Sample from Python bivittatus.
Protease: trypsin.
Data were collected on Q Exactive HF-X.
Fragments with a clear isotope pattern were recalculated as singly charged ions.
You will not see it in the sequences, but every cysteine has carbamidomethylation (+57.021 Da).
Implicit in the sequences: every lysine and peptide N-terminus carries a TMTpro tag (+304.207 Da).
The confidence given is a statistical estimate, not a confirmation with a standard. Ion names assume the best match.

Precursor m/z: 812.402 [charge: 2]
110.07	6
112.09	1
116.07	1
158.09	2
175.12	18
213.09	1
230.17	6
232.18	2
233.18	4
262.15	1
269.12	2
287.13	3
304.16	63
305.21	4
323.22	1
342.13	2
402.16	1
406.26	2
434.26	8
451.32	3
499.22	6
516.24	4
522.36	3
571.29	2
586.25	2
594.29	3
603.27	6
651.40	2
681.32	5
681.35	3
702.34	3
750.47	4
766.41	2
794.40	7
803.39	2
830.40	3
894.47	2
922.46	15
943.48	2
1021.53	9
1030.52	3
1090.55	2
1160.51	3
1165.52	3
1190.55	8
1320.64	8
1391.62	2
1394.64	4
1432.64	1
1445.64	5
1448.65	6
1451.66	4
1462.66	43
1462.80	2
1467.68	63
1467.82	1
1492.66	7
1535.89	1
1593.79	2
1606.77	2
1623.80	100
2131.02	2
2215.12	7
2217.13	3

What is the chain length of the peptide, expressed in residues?
Length: 11 residues.

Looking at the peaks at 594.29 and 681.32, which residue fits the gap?
Subtraction gives 87.03, which matches the residue mass of serine (S) (87.03).

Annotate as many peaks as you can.
112.09 -> imm(R-17); 158.09 -> y1-17; 175.12 -> y1; 287.13 -> y2-17; 304.16 -> y2; 305.21 -> intact tag; 342.13 -> PDE internal; 402.16 -> y3-17; 406.26 -> a1; 434.26 -> b1; 499.22 -> y4-17; 516.24 -> y4; 586.25 -> y5-17; 594.29 -> b2; 603.27 -> y5; 681.32 -> b3; 702.34 -> y6; 766.41 -> a4; 794.40 -> b4; 803.39 -> prec-18(2+); 830.40 -> y7; 894.47 -> a5; 922.46 -> b5; 943.48 -> y8; 1021.53 -> b6; 1030.52 -> y9; 1090.55 -> b7-18; 1190.55 -> y10; 1320.64 -> b9; 1623.80 -> prec

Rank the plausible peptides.
ECSLQVSPDER, 99%

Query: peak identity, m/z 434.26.
m/z 434.26 is labelled b1, which refers to the first residue (E), charge 1+.

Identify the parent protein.
Ubiquitin-like protein 4A (UBL4A, A0A9F2QWT3), residues 12 to 22.

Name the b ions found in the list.
b1, b2, b3, b4, b5, b6 and b9.